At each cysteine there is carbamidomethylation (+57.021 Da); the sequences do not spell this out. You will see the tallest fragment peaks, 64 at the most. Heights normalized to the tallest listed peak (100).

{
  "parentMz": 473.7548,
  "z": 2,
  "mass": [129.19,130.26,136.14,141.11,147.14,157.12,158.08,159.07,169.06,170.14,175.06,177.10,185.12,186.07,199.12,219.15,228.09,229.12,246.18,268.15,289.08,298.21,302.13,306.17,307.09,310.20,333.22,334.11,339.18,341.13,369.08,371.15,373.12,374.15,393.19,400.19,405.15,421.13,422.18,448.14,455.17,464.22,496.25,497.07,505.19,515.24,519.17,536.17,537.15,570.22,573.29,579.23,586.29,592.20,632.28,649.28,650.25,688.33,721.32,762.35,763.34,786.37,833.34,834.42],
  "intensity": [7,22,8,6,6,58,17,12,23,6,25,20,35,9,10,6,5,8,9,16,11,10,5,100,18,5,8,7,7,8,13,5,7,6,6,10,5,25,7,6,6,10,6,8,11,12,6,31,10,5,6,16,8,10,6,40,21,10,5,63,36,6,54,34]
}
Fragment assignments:
y1: 175.06
y2: 306.17
y3: 421.13
y4: 536.17
y5: 649.28
y6: 762.35
y7: 833.34
b2: 185.12
b3: 298.21
y2-NH3: 289.08
y4-NH3: 519.17
y5-NH3: 632.28
b4-H2O: 393.19
a2: 157.12
y3 iso1: 422.18
y4 iso1: 537.15
y5 iso1: 650.25
y6 iso1: 763.34
y7 iso1: 834.42
Sequence: IALLDDMR
Probability: 0.99
Alternatives: -
Mods: none
Molecular formula: C40H71N11O13S
Monoisotopic mass: 945.4954 Da
Precursor mass error: -0.3 ppm
Backbone bonds with an ion: 7 of 7
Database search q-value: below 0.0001
Source protein: Extracellular solute-binding protein, family 1 (Tery_2816, Q110T2)
Position in protein: 165-172
Protein's organism: Trichodesmium erythraeum
Residues the ladder does not order: none

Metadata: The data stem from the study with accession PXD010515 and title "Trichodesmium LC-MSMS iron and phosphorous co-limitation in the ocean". The sample material stems from Trichodesmium erythraeum IMS101. Cleavage enzyme: trypsin. The mass spectrometer used for acquisition was Orbitrap Fusion. Fragment tolerance: 0.5 m/z.